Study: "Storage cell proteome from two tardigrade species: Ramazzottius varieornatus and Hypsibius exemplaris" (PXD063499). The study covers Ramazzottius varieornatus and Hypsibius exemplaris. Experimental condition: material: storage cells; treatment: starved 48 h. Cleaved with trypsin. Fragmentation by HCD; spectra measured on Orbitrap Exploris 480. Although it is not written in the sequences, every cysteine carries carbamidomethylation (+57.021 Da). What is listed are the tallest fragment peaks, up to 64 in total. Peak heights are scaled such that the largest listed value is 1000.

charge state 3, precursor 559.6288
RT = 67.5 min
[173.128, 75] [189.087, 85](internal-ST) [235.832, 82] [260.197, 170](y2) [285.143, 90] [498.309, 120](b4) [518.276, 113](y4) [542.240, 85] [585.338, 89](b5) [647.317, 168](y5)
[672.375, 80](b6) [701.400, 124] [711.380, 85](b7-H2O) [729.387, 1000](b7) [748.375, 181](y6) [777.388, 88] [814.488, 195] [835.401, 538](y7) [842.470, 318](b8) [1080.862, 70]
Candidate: DRLLSSGLSTEEELK
Confidence in the match: 99%
Formula: C70H121N19O28 | Theoretical neutral mass: 1675.8628 Da | Error: +1.0 ppm | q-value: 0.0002 | Organism: Ramazzottius varieornatus | Neutral mass: 1675.865 Da | Residues the ladder does not order: D1-L4, L14-K15